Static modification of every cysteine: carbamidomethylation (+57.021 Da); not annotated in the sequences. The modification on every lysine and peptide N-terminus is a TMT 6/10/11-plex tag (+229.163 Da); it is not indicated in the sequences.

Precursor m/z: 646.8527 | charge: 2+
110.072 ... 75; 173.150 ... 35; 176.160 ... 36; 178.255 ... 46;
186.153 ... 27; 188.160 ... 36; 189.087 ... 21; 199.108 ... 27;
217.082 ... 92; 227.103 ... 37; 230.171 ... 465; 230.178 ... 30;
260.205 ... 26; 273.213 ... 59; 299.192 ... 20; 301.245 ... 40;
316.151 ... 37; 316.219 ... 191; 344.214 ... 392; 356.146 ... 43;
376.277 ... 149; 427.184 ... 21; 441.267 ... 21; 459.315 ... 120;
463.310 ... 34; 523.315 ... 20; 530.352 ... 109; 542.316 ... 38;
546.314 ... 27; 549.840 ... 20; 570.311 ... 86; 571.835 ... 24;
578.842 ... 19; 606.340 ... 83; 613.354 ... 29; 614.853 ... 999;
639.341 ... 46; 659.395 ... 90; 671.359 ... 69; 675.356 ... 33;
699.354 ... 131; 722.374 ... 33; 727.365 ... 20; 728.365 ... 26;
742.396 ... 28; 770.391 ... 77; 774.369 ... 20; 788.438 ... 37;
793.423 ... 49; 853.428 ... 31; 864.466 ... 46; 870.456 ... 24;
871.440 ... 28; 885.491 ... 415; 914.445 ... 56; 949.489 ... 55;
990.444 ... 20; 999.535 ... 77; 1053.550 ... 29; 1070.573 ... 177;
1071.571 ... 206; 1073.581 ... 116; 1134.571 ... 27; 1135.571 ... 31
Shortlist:
1. NPEEAM[Oxidation]K	99%
Mass error: +4.7 ppm
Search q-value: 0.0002
Precursor neutral mass: 1291.691 Da
Order taken from the database: none
Fragment annotation:
* 230.171 = intact tag
* 316.219 = a1+
* 344.214 = b1+
* 356.146 = internal PEE
* 376.277 = y1+
* 427.184 = internal PEEA
* 441.267 = b2+
* 459.315 = y2-CH4SO+
* 523.315 = y2+
* 530.352 = y3-CH4SO+
* 542.316 = a3+
* 570.311 = b3+
* 614.853 = precursor-CH4SO++
* 659.395 = y4-CH4SO+
* 671.359 = a4+
* 699.354 = b4+
* 742.396 = a5+
* 770.391 = b5+
* 788.438 = y5-CH4SO+
* 853.428 = b6-CH4SO+
* 885.491 = y6-CH4SO+
* 949.489 = y6+

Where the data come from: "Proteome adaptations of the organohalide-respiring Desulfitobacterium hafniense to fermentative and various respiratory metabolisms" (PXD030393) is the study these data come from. The material is from Desulfitobacterium hafniense DCB-2. Sample details: strain: DCB-2; material: cells; extract: OFF-Gel peptide fraction; fraction: 02. The digestion used trypsin. MS instrument: Orbitrap Fusion Lumos | fragmentation: HCD.